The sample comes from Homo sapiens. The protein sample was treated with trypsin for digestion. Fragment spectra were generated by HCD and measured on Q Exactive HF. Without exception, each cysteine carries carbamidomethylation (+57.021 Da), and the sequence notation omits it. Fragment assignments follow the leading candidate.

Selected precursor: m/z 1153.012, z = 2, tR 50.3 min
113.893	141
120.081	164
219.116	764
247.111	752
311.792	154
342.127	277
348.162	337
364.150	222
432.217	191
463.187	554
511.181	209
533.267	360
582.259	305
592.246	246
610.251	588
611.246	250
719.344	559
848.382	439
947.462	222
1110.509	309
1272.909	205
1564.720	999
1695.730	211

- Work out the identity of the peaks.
    120.081 immonium F
  219.116 a2
  247.111 b2
  342.127 internal PED
  348.162 b3
  364.150 internal TDF
  432.217 y4
  463.187 b4
  533.267 y5
  582.259 a5
  592.246 b5-H2O
  610.251 b5
  719.344 y6
  848.382 y7
  947.462 y8
  1110.509 y9
  1564.720 y13

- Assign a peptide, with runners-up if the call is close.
  M[Oxidation]VTDFMPEDIYVEWTNNGK
Estimated probability: 99%

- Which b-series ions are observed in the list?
  b2, b3, b4 and b5.

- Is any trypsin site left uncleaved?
  None present.

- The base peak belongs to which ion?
  The signal at m/z 1564.720 corresponds to y13, namely the last 13 residues (PEDIYVEWTNNGK), charge 1+.